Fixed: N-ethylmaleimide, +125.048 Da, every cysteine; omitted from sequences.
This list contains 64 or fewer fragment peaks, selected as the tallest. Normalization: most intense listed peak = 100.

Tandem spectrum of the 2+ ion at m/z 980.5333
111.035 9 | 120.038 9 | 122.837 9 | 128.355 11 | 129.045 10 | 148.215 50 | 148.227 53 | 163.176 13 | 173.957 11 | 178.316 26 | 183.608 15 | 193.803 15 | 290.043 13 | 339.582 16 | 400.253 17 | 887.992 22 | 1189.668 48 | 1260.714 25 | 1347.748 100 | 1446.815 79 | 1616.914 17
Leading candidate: ANSAGIVSAGYTQALRPGVK
Probability: 90%
Chemical formula: C85H142N26O27
Theoretical neutral mass: 1959.0538 Da
Backbone bonds with an ion: 7 of 19
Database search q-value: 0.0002
Observed mass: 1959.052 Da
Assignments: {"y13": 1347.748, "y14": 1446.815, "y11": 1189.668, "y12": 1260.714, "y18++": 887.992, "y4": 400.253, "y16": 1616.914}

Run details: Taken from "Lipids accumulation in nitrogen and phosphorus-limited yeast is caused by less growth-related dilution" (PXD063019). The study covers Yarrowia lipolytica and Rhodotorula toruloides. Recorded for this sample: strain: IFO0880; material: cells; method: label-free data-dependent acquisition, Orbitrap Fusion Lumos. Proteins were cut into peptides with trypsin. Fragmentation by HCD.